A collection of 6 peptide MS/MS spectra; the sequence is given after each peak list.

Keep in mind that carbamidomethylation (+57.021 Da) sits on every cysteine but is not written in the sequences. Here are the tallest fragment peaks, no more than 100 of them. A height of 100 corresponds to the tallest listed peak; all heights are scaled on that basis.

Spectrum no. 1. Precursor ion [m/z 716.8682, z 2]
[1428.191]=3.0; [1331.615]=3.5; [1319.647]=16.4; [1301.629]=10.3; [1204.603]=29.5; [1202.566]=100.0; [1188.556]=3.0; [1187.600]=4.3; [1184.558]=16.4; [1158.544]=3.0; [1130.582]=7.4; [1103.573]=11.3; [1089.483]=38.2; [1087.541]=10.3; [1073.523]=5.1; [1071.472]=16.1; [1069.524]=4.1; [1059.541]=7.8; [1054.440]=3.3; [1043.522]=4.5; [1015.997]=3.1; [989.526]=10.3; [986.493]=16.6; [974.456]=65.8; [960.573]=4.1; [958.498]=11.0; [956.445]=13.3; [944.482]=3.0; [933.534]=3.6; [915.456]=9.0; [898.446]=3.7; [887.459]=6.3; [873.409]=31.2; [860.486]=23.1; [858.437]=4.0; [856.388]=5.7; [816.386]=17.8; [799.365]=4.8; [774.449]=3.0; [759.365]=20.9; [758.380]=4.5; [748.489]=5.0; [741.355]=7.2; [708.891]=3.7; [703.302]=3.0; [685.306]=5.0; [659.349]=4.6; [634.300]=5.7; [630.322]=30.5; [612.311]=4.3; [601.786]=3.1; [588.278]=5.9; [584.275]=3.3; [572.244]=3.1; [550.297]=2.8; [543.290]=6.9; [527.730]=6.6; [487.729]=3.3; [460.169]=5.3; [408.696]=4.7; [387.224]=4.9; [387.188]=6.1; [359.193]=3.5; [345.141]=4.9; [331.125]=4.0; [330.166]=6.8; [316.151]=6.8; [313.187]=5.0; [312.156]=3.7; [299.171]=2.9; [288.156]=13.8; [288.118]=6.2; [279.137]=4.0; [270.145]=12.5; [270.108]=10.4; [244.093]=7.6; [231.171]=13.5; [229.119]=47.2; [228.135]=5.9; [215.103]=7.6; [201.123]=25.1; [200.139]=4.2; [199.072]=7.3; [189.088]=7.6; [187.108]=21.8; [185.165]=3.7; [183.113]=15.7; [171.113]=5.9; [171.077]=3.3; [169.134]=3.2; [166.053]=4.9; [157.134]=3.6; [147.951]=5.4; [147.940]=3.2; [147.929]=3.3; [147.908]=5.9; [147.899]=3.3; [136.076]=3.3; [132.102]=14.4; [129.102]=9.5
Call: IDTNESRVATDVL
Confidence in the match: almost certain
Formula: C59H101N17O24; Matched intensity: 49%; Bonds covered: 11 of 12
Fragment matches:
b11	1202.566
b2	229.119
a2	201.123
y8	860.486
int DV-CO	187.108
b7	816.386
b9	986.493
b11-H2O	1184.558
y12	1319.647
y1	132.102
y2	231.171
y10	1103.573
a9	958.498
int ATD-H2O	270.108
b10	1087.541
b12	1301.629
y9	989.526
b8	915.456
a10	1059.541
int DV	215.103
int NE	244.093
y10-H2O^2	543.290
int TDV	316.151
b3	330.166
a8	887.459
int ATD	288.118
int VATD	387.188
int VA	171.113
int DTNE	460.169
int TNE	345.141
b7-NH3	799.365
b7^2	408.696
y11-NH3	1187.600
b10-H2O	1069.524
int DTN	331.125
b3-H2O	312.156
b11^2	601.786

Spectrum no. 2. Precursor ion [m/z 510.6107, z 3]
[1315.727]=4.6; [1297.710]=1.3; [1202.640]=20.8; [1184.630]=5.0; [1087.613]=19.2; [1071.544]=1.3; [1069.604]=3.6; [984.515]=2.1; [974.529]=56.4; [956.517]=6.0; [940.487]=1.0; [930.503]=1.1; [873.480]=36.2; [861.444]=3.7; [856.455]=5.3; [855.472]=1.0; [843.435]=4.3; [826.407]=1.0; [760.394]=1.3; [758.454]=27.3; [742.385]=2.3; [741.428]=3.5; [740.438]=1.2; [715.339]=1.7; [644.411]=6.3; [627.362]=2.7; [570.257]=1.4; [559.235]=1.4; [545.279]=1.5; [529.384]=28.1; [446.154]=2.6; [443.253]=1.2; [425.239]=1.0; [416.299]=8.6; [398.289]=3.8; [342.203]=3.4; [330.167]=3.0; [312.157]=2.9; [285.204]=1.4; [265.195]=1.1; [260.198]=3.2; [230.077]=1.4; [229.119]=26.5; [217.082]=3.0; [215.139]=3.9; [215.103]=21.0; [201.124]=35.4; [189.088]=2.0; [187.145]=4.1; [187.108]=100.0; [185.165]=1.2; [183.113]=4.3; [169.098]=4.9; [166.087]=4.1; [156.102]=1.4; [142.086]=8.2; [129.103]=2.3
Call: DVIDLTDNDIRKL
Confidence in the match: almost certain
Formula: C65H112N18O24; Matched intensity: 89%; Bonds covered: 10 of 12
Fragment matches:
a2	187.108
y8	974.529
y7	873.480
int ID-CO	201.124
y4	529.384
y6	758.454
int ID	229.119
b2	215.103
y10	1202.640
y9	1087.613
y3	416.299
y5	644.411
y8-H2O	956.517
y7-NH3	856.455
y10-H2O	1184.630
y11	1315.727
int LT-CO	187.145
int LT	215.139
y3-H2O	398.289
y9-H2O	1069.604
y6-NH3	741.428
int IDL	342.203
y2	260.198
int TD	217.082
int DLT	330.167
int DLT-H2O	312.157
int TDND	446.154
int TD-CO	189.088
int RK	285.204
int DN	230.077
y11-H2O	1297.710
int IDLT	443.253
y6-H2O	740.438
y4^2	265.195
y7-H2O	855.472

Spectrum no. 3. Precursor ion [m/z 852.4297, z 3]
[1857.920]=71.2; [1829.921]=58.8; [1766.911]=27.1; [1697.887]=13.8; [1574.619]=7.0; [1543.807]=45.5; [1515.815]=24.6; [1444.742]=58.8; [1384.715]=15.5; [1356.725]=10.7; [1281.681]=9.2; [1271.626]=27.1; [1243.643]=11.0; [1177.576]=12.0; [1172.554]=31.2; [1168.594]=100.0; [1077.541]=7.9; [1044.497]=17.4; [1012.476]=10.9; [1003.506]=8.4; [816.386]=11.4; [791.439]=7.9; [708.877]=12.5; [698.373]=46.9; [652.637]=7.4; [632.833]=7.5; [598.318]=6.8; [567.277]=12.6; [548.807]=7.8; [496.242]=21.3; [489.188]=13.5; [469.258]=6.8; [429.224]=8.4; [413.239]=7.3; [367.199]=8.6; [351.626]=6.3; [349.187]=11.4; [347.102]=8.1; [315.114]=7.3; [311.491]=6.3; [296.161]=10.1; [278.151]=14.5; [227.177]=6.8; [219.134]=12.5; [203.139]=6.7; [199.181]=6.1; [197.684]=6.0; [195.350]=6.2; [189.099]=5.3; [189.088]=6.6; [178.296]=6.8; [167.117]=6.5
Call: RGCDRVIPVDIYVPGCPPTAEAL
Confidence in the match: highly likely
Formula: C111H179N31O34S2; Matched intensity: 62%; Bonds covered: 9 of 22
Fragment matches:
b10	1168.594
b16	1857.920
b12	1444.742
a16	1829.921
y7	698.373
b13	1543.807
a13	1515.815
int PPTAE	496.242
int PPT-H2O	278.151
b15	1697.887
b4	489.188
int PPTAEA	567.277
y10	1012.476
int PPT	296.161
b11	1281.681
int PPTA	367.199
b7^2	429.224
b11-NH3^2	632.833
int PGC	315.114
y2	203.139

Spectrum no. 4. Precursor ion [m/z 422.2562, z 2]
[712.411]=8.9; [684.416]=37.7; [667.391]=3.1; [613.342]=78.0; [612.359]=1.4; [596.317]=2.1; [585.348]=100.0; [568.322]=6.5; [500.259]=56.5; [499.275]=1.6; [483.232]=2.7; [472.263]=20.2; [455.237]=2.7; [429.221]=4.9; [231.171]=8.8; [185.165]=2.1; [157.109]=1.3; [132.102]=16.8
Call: RGTGGALVL
Confidence in the match: almost certain
Formula: C36H66N12O11; Matched intensity: 95%; Bonds covered: 4 of 8
Fragment matches:
a7	585.348
b7	613.342
b6	500.259
a8	684.416
a6	472.263
y1	132.102
b8	712.411
y2	231.171
b5	429.221
b6-NH3	483.232
b7-NH3	596.317

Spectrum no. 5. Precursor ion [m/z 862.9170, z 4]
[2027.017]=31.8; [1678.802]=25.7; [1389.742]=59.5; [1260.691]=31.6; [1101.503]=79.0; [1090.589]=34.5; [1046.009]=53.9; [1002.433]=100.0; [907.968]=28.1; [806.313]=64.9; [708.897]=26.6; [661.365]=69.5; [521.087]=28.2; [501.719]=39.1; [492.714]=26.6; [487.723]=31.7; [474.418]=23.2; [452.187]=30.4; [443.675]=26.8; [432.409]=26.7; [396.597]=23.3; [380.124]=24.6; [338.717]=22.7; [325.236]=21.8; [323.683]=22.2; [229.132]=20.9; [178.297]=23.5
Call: M[Oxidation]DRESNGPVVVASPDGGM[Oxidation]DIEAVAEKTPERIF
Confidence in the match: highly likely
Formula: C145H234N40O53S2; Matched intensity: 65%; Bonds covered: 9 of 31
Fragment matches:
b9	1002.433
b10	1101.503
y5	661.365
b7	806.313
y12	1389.742
y19^2	1046.009
b9^2	501.719
y9	1090.589
y19-CH4SO	2027.017
y11	1260.691
b8^2	452.187
b8-NH3^2	443.675
b9-H2O^2	492.714

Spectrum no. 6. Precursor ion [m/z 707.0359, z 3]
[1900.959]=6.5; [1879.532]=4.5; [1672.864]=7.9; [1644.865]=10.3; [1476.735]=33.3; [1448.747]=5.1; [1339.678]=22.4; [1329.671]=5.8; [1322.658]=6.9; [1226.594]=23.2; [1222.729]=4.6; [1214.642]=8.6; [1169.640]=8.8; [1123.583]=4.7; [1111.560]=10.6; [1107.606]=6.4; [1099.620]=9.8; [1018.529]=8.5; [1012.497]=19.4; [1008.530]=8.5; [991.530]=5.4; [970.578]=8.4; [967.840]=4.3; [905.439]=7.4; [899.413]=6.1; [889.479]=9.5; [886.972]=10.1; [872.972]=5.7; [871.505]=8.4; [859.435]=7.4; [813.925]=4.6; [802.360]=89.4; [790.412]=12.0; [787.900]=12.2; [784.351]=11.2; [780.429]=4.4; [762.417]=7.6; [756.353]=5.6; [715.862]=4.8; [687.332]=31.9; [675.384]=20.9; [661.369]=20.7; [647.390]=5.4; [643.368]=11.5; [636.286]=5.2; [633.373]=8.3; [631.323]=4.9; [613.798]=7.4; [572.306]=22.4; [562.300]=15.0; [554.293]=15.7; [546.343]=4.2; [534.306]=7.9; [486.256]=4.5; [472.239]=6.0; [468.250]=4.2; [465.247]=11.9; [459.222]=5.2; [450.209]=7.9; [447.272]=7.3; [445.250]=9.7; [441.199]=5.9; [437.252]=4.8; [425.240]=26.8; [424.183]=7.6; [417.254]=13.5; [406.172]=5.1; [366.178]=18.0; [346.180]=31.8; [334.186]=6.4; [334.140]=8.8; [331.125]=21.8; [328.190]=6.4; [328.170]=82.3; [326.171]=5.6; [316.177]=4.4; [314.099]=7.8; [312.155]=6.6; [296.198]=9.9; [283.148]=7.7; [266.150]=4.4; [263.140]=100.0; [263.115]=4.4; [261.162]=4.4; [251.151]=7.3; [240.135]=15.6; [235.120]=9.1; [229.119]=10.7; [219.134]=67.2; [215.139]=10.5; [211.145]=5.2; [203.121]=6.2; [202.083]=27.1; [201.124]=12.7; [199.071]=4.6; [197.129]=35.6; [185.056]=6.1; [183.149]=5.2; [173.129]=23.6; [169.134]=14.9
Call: SNEKLDDPLVDIHPVVESL
Confidence in the match: almost certain
Formula: C93H151N23O33; Matched intensity: 49%; Bonds covered: 14 of 18
Fragment matches:
b7	802.360
y2	219.134
b13	1476.735
b6	687.332
b2	202.083
int DPLV	425.240
b11	1226.594
b5	572.306
b12	1339.678
b3	331.125
int PLVDIH	675.384
b9	1012.497
int DIH	366.178
b5-H2O	554.293
y2-H2O	201.124
int VDIH	465.247
y6	643.368
b7-H2O	784.351
b10	1111.560
a15	1644.865
int PVV	296.198
y9	1008.530
b15	1672.864
b8^2	450.209
b3-NH3	314.099
y7-H2O	762.417
b11^2	613.798
int IHPV	447.272
b12-NH3	1322.658
b17	1900.959
int LVD	328.190
int HPV	334.186
y10	1107.606
b2-NH3	185.056
b8	899.413
int KLDD	472.239
int LDDP	441.199
int DPL	326.171
b4	459.222
a13	1448.747
int EKLD	486.256
y7	780.429

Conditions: organism=Caenorhabditis elegans. Digest: chymotrypsin.